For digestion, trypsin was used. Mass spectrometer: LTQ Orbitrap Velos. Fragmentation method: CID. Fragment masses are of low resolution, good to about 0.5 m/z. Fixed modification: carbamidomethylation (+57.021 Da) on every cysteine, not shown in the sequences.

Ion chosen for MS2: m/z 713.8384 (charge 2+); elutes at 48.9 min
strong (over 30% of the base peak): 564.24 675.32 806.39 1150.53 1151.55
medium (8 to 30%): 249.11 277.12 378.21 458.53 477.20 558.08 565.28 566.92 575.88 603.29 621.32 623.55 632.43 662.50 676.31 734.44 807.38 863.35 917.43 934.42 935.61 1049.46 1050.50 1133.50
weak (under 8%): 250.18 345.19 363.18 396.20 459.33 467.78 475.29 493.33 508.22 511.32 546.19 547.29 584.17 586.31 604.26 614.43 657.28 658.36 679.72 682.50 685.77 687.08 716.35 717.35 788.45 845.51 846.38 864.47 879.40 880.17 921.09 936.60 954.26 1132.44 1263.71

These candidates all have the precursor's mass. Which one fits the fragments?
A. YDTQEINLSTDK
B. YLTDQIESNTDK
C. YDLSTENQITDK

Option B. Matches among the b and y ions: 6 for A, 17 for B and 4 for C.

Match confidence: very strong, 99%
Matched peaks:
1150.53 y10+
806.39 y7+
564.24 y5+
1151.55 y10+ M+1
675.32 y6-H2O+
934.42 y8+
1049.46 y9+
249.11 a2+
566.92 y10-H2O++
807.38 y7+ M+1
575.88 y10++
277.12 b2+
1050.50 y9+ M+1
621.32 b5+
935.61 y8+ M+1
917.43 y8-NH3+
565.28 y5+ M+1
378.21 b3+
603.29 b5-H2O+
477.20 y4+
1133.50 y10-NH3+
863.35 b7+
734.44 b6+
632.43 y11++
363.18 y3+
845.51 b7-H2O+
493.33 b4+
475.29 b4-H2O+
1132.44 y10-H2O+
547.29 y5-NH3+
467.78 y8++
345.19 y3-H2O+
546.19 y5-H2O+
788.45 y7-H2O+
716.35 b6-H2O+